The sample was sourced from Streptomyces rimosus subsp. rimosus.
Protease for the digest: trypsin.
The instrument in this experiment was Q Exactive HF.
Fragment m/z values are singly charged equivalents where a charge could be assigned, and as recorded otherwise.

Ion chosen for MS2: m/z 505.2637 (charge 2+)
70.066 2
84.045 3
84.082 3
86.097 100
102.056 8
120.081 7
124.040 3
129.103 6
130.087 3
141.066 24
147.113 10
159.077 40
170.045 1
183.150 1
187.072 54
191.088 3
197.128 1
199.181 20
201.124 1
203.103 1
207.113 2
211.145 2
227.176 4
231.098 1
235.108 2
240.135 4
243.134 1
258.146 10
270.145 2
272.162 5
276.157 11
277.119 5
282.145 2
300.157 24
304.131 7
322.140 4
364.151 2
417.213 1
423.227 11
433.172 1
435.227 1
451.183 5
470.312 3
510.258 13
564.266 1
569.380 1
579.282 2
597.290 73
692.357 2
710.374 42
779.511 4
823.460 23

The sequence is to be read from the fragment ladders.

With m/z 505.2637 and charge 2+, the precursor has a neutral mass of 1008.513 Da.

y series, C-terminal end first, starting from the mass of water plus a proton (19.018):
y1 147.113: +128.095 = K
y2 276.157: +129.044 = E
y3 423.227: +147.070 = F
y4 510.258: +87.031 = S
y5 597.290: +87.032 = S
y6 710.374: +113.084 = L/I
y7 823.460: +113.086 = L/I
MH+ - last y ion: 186.06 = possibly W, or A + D, or E + G (order not shown)

b ladder from the N-terminus, baseline proton = 1.007:
b ion 187.072: +186.065 = possibly W, or A + D, or E + G (order not shown)
b ion 300.157: +113.085 = L/I

Together the steps give [186.065 Da]LLSSFEK, with each open stretch written as its mass. Any L could be I.

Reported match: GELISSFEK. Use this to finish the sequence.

Gap 186.065 -> GE (186.064)
Whole peptide: calculated 1008.513 Da, measured 1008.513.

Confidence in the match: 99%
Fragment ions: imm E-H2O at 84.05 | imm K-NH3 at 84.08 | imm L/I at 86.10 | imm E at 102.06 | imm F at 120.08 | y1-H2O at 129.10 | y1-NH3 at 130.09 | y1 at 147.11 | a2 at 159.08 | b2 at 187.07 | int. LI-CO at 199.18 | int. IS at 201.12 | int. SF-CO at 207.11 | int. LI at 227.18 | int. SF at 235.11 | int. EL at 243.13 | y2-H2O at 258.15 | a3 at 272.16 | y2 at 276.16 | int. FE at 277.12 | b3-H2O at 282.15 | b3 at 300.16 | int. SSF-H2O at 304.13 | int. SSF at 322.14 | int. SFE at 364.15 | y3 at 423.23 | int. ISSF at 435.23 | int. SSFE at 451.18 | y4 at 510.26 | y5-H2O at 579.28 | y5 at 597.29 | y6-H2O at 692.36 | y6 at 710.37 | y7 at 823.46